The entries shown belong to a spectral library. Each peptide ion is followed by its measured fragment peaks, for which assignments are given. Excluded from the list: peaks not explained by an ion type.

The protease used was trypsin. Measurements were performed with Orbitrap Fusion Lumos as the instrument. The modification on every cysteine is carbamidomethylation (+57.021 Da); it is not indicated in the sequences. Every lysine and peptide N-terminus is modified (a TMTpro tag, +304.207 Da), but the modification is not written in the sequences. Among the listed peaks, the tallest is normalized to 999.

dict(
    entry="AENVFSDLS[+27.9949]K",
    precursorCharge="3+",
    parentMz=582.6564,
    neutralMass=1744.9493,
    peaks=[(619.337,999,"b3"),(718.404,744,"b4"),(566.347,645,"y2"),(120.081,483,"imm F"),(451.320,383,"y1"),(305.214,257,"intact tag"),(505.293,192,"b2"),(690.411,154,"a4"),(548.335,128,"y2-H2O"),(621.334,127,"y8^2"),(376.251,125,"b1"),(1067.530,114,"b7"),(794.456,107,"y4"),(865.477,87,"b5"),(881.495,83,"y5")]
)
ID confidence: very likely